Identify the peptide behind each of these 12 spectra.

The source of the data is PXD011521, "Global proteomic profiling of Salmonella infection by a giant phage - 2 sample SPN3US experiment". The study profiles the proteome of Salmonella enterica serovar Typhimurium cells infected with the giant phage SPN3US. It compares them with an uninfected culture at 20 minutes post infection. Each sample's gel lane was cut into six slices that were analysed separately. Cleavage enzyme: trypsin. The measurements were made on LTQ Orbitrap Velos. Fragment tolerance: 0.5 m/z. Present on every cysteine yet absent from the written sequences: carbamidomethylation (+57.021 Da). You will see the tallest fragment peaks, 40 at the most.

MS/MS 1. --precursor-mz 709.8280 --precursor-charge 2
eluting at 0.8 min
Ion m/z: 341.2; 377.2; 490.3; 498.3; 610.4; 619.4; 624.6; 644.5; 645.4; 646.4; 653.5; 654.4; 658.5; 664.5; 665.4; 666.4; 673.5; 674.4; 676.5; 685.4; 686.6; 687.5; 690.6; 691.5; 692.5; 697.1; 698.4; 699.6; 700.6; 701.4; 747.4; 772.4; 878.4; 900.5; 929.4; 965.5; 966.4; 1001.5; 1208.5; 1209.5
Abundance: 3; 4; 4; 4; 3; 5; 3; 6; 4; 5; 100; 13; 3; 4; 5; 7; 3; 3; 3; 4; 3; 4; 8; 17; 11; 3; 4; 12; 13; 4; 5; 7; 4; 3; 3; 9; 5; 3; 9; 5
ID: IPGGESMQELSDR [confident, 99%]
Chemical formula: C57H95N17O23S | Precursor mass error: -6.5 ppm | Cleavages seen: 8 of 12
Annotated peaks: 377.2 = y(3), 490.3 = y(4), 619.4 = y(5), 653.5 = y(12)^2+, 700.6 = prec-H2O^2+, 747.4 = y(6), 772.4 = a(8), 878.4 = y(7), 929.4 = b(9), 965.5 = y(8), 966.4 = y(8) 13C, 1208.5 = y(11), 1209.5 = y(11) 13C

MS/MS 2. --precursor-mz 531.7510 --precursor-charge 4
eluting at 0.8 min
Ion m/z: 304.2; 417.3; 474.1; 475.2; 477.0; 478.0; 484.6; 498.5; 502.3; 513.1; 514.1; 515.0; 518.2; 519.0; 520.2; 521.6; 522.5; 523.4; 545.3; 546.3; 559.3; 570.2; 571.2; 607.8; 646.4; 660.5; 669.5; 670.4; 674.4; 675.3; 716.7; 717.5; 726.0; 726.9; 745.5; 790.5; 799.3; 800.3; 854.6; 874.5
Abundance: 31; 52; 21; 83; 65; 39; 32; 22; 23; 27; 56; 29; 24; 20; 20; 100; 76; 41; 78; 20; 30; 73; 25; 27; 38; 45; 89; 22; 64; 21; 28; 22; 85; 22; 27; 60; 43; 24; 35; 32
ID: MNELMAHHTGQSLEQIER [confident, 99%]
Chemical formula: C87H142N28O30S2 | Precursor mass error: -6.5 ppm | Cleavages seen: 6 of 17
Annotated peaks: 304.2 = y(2), 417.3 = y(3), 484.6 = b(13)^3+, 545.3 = y(4), 546.3 = y(4) 13C, 570.2 = b(15)^3+, 607.8 = b(16)^3+, 669.5 = b(12)^2+, 674.4 = y(5), 675.3 = y(5) 13C, 726.0 = b(13)^2+, 790.5 = b(14)^2+, 854.6 = b(15)^2+, 874.5 = y(7)

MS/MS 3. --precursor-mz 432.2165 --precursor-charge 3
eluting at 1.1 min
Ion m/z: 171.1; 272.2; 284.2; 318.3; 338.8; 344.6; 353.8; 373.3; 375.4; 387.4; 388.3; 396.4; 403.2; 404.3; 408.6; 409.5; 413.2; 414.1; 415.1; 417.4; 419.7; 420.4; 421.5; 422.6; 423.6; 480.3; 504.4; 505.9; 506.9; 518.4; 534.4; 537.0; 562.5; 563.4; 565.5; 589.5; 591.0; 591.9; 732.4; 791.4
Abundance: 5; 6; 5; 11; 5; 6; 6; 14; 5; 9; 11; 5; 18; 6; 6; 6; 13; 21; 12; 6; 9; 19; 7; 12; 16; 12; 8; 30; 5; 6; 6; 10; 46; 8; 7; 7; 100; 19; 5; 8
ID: FGLLSASDMTPR [confident, 99%]
Chemical formula: C56H91N15O18S | Precursor mass error: -8.5 ppm | Cleavages seen: 7 of 11
Annotated peaks: 272.2 = y(2), 318.3 = b(3), 338.8 = b(7)^2+, 353.8 = y(6)^2+, 373.3 = y(3), 387.4 = b(8)-H2O^2+, 396.4 = b(8)^2+, 480.3 = y(9)-H2O^2+, 504.4 = y(4), 518.4 = b(5), 537.0 = y(10)-H2O^2+, 565.5 = y(11)-H2O^2+, 589.5 = b(6), 791.4 = b(8)

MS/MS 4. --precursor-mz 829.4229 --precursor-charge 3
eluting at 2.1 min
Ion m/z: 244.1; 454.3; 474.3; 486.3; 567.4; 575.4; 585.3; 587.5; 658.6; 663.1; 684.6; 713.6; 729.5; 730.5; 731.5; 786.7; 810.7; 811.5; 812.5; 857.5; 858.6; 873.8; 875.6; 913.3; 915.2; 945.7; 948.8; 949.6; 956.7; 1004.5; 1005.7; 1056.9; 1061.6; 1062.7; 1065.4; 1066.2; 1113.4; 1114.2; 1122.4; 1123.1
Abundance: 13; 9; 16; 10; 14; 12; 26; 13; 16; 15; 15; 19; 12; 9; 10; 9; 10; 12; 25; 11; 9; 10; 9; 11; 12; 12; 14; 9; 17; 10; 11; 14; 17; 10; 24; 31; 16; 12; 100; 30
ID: HDAIQFAWELLTGENWFALPK [probable, 90%]
Chemical formula: C119H168N28O31 | Precursor mass error: +1.5 ppm | Cleavages seen: 7 of 20
Annotated peaks: 244.1 = y(2), 575.4 = y(5), 663.1 = b(11)^2+, 713.6 = b(12)^2+, 857.5 = y(7)-H2O, 875.6 = y(7), 956.7 = b(16)^2+, 1004.5 = y(8), 1061.6 = y(9), 1062.7 = y(9) 13C, 1065.4 = b(18)^2+, 1122.4 = b(19)^2+

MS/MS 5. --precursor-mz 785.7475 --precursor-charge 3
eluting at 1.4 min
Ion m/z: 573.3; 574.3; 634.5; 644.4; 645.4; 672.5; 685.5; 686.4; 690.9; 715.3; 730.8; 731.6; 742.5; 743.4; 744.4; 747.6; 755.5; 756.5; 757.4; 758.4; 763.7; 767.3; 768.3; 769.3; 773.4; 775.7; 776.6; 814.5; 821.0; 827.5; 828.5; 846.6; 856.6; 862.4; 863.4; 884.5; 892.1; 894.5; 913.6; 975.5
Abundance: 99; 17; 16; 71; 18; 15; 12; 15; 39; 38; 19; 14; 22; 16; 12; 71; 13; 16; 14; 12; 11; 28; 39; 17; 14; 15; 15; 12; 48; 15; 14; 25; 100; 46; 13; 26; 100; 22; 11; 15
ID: QALLAQMQPGSAALIFAAPEATR [probable, 90%]
Chemical formula: C104H171N29O31S | Precursor mass error: -8.9 ppm | Cleavages seen: 8 of 22
Annotated peaks: 573.3 = y(5), 574.3 = y(5) 13C, 634.5 = b(13)^2+, 644.4 = y(6), 645.4 = y(6) 13C, 690.9 = b(14)^2+, 715.3 = y(7), 747.6 = b(15)^2+, 756.5 = b(7), 821.0 = b(16)^2+, 856.6 = b(17)^2+, 862.4 = y(8), 863.4 = y(8) 13C, 884.5 = b(8), 892.1 = b(18)^2+, 975.5 = y(9)

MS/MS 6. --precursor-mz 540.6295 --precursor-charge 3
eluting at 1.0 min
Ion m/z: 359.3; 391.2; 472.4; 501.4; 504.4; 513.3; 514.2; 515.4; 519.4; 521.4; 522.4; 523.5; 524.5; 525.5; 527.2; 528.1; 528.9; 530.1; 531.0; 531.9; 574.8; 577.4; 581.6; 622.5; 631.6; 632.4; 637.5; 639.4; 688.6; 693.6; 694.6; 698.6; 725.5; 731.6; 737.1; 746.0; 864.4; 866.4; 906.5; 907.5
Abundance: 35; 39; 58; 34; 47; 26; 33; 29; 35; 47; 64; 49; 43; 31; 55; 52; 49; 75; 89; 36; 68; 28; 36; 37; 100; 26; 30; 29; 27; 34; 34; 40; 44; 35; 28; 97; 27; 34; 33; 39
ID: KGIVTPEM[Oxidation]EFIAIR [probable, 90%]
Chemical formula: C73H122N18O21S | Precursor mass error: -5.3 ppm | Cleavages seen: 4 of 13
Annotated peaks: 359.3 = y(3), 472.4 = y(4), 501.4 = b(9)^2+, 574.8 = b(10)^2+, 631.6 = b(11)^2+, 725.5 = b(7)

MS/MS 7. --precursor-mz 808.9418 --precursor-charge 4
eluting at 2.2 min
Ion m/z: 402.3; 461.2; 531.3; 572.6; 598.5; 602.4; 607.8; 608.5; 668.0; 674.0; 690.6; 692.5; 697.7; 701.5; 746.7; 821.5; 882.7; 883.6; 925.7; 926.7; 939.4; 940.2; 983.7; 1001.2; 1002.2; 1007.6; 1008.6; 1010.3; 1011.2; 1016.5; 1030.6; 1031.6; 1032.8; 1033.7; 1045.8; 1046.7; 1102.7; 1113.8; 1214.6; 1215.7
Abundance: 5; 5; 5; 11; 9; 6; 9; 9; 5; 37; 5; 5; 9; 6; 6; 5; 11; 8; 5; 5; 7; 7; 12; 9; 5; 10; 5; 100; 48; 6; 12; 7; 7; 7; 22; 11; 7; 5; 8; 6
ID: STLLNLIAGFLAPASGTLLIAGDDHTLTPPSR [probable, 90%]
Chemical formula: C145H238N38O45 | Precursor mass error: -3.8 ppm | Cleavages seen: 6 of 31
Annotated peaks: 572.6 = b(11)^2+, 598.5 = y(11)^2+, 674.0 = y(20)^3+, 690.6 = y(13)^2+, 697.7 = y(21)^3+, 882.7 = y(17)^2+, 1001.2 = y(20)-H2O^2+, 1010.3 = y(20)^2+, 1030.6 = b(10), 1031.6 = b(10) 13C, 1045.8 = y(21)^2+, 1214.6 = b(12), 1215.7 = b(12) 13C

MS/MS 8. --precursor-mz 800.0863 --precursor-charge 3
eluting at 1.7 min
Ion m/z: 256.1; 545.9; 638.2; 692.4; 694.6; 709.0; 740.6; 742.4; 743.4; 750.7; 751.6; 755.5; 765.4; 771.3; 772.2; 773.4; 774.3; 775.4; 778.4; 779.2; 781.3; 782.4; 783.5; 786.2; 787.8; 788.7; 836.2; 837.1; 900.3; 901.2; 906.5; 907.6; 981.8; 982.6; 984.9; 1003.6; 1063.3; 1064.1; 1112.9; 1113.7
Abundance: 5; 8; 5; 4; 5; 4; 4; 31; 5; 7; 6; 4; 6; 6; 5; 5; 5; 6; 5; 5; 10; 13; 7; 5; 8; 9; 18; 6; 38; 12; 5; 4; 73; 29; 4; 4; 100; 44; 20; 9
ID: SSVYYQAVILALSPFHNAVYR [confident, 99%]
Chemical formula: C113H168N28O30 | Precursor mass error: -4.6 ppm | Cleavages seen: 8 of 20
Annotated peaks: 256.1 = b(3)-H2O, 545.9 = y(9)^2+, 638.2 = y(11)^2+, 694.6 = y(12)^2+, 781.3 = b(7)-H2O, 782.4 = b(7)-NH3, 783.5 = b(7)-NH3 13C, 836.2 = y(15)^2+, 900.3 = y(16)^2+, 906.5 = y(7), 981.8 = y(17)^2+ or b(18)^2+, 1003.6 = y(8), 1063.3 = y(18)^2+, 1112.9 = y(19)^2+ or b(20)^2+

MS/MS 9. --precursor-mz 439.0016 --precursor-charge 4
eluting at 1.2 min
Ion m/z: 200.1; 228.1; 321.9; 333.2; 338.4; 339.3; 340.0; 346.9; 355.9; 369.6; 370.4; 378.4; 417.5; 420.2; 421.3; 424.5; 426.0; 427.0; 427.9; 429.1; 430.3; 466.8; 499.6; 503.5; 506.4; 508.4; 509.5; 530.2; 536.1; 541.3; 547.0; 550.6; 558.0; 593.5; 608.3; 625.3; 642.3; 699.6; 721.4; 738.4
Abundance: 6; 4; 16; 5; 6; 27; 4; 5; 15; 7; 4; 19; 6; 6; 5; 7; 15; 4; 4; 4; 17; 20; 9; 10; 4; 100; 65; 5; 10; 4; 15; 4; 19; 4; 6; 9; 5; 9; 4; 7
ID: NLKPDGLFLLHTIGSK [probable, 90%] or NLKPDGIFLLHTIGSK [unlikely, 10%]
Chemical formula: C81H133N21O22 | Precursor mass error: -9.2 ppm | Cleavages seen: 6 of 15
Annotated peaks for the first candidate: 200.1 = a(2), 228.1 = b(2), 321.9 = y(6)^2+, 339.3 = y(9)^3+ or b(3)-NH3, 378.4 = y(7)^2+, 466.8 = y(13)^3+, 508.4 = y(9)^2+, 593.5 = y(11)^2+, 608.3 = b(6)-NH3, 642.3 = y(6), 699.6 = y(13)^2+, 721.4 = b(7)-NH3

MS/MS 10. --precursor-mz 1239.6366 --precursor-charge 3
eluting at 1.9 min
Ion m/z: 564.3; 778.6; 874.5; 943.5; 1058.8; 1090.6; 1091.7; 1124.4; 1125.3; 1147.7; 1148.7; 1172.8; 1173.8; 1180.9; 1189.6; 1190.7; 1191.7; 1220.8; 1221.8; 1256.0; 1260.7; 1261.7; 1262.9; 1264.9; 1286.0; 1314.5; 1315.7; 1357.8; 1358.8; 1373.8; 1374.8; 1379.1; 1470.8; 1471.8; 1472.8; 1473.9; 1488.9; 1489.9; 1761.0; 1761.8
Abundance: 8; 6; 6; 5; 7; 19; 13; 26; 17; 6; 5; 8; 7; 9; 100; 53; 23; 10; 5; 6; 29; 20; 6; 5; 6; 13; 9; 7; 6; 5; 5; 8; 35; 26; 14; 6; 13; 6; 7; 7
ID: KASQNTIEAFGPLLPEFLGGSADLAPSNLTLWSGSK [probable, 90%]
Chemical formula: C168H262N42O53 | Precursor mass error: -5.9 ppm | Cleavages seen: 12 of 35
Annotated peaks: 564.3 = y(5), 778.6 = y(7), 874.5 = y(8)-NH3, 943.5 = b(9), 1090.6 = b(10), 1091.7 = b(10) 13C, 1124.4 = y(22)^2+, 1147.7 = b(11), 1148.7 = b(11) 13C, 1172.8 = b(23)^2+, 1180.9 = y(23)^2+, 1189.6 = y(11), 1190.7 = y(11) 13C, 1260.7 = y(12), 1261.7 = y(12) 13C, 1264.9 = b(25)^2+, 1286.0 = y(25)^2+, 1314.5 = y(26)^2+, 1357.8 = b(13), 1358.8 = b(13) 13C, 1373.8 = y(13), 1374.8 = y(13) 13C, 1379.1 = y(27)-H2O^2+ or y(27)-NH3^2+, 1470.8 = b(14), 1471.8 = b(14) 13C, 1488.9 = y(14), 1489.9 = y(14) 13C, 1761.0 = y(18), 1761.8 = y(18) 13C

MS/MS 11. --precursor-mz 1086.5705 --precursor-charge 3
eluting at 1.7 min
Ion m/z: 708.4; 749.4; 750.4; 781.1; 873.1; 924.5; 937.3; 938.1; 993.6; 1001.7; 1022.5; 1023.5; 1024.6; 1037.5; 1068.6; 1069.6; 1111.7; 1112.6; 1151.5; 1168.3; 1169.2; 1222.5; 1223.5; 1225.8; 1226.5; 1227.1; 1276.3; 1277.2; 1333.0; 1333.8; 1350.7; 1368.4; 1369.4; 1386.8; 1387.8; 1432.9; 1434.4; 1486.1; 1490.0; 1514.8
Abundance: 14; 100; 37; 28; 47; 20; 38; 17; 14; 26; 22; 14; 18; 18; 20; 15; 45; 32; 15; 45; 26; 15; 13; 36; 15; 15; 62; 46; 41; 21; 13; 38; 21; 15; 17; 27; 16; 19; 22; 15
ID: APILDALNDLGYEKPSPIQAECIPHLLGGR [probable, 90%]
Chemical formula: C145H233N39O44S | Precursor mass error: -0.5 ppm | Cleavages seen: 12 of 29
Annotated peaks: 749.4 = y(7), 750.4 = y(7) 13C, 781.1 = y(14)^2+, 873.1 = y(16)^2+, 937.3 = y(17)^2+, 1001.7 = y(18)^2+, 1022.5 = y(9), 1023.5 = y(9) 13C, 1111.7 = y(20)^2+, 1151.5 = y(10), 1168.3 = y(21)^2+, 1222.5 = y(11), 1223.5 = y(11) 13C, 1225.8 = y(22)^2+, 1350.7 = y(12)

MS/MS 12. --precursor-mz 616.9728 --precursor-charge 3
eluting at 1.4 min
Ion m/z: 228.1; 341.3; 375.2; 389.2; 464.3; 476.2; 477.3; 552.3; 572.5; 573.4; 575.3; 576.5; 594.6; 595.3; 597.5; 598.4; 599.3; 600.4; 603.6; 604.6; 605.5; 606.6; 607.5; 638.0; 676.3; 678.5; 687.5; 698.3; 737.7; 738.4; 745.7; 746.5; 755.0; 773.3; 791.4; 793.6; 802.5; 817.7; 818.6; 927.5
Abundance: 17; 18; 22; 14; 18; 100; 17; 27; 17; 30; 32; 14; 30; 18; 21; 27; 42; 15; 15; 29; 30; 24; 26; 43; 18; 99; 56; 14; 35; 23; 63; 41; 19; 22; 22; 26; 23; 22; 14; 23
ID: LNIPM[Oxidation]LSAAMDTVTEAR [confident, 98%]
Chemical formula: C77H133N21O27S2 | Precursor mass error: -8.4 ppm | Cleavages seen: 8 of 16
Annotated peaks: 228.1 = b(2) or y(2)-H2O, 341.3 = b(3), 375.2 = y(3), 464.3 = b(9)^2+, 476.2 = y(4), 477.3 = y(4) 13C, 575.3 = y(5), 638.0 = b(12)^2+, 676.3 = y(6), 678.5 = b(13)-H2O^2+, 687.5 = b(13)^2+, 698.3 = b(6), 737.7 = b(14)^2+, 755.0 = y(14)^2+, 791.4 = y(7), 802.5 = b(15)^2+ or y(15)-H2O^2+, 927.5 = b(9)